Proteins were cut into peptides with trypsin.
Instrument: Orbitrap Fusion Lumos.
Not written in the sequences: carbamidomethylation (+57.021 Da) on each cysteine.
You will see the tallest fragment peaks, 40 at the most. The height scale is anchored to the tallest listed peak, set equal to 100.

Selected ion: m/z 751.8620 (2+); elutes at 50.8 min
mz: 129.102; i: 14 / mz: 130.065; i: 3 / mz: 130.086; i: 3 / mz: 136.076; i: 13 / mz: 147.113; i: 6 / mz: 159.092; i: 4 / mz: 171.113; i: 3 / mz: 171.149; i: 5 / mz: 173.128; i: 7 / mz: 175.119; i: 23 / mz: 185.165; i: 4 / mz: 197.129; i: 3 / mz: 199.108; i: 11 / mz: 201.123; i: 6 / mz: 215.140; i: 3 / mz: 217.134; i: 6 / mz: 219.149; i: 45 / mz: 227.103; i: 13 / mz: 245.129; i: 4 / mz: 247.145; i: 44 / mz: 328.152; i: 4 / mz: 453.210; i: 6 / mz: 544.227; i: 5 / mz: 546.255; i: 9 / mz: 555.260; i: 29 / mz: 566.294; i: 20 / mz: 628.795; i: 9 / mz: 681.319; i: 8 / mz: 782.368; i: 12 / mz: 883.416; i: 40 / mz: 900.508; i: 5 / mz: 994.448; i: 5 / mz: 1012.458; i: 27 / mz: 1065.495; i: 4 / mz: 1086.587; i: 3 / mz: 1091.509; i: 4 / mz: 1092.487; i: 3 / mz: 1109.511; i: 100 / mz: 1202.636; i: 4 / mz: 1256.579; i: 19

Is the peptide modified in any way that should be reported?
Negative.

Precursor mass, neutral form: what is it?
1501.709 Da, from (m/z − 1.00728) × 2.

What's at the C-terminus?
R = arginine.

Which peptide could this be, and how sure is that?
VFFPETTDIYDR - 0.99

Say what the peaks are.
1109.511 y9, 219.149 a2, 247.145 b2, 883.416 y7, 555.260 y9++, 1012.458 y8, 175.119 y1, 566.294 y4, 1256.579 y10, 227.103 internal-PE, 136.076 Y immonium, 782.368 y6, 199.108 internal-PE-CO, 628.795 y10++, 546.255 y9-H2O++, 681.319 y5, 453.210 y3, 217.134 internal-FP-CO, 994.448 y8-H2O, 544.227 internal-PETTD, 328.152 internal-PET, 1091.509 y9-H2O, 245.129 internal-FP, 1092.487 y9-NH3

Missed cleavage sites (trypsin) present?
Zero.

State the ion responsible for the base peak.
The peak at m/z 1109.511 is the ion y9, which here means the last 9 residues (PETTDIYDR), charge 1+.

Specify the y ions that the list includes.
y1, y3, y4, y5, y6, y7, y8, y9 and y10.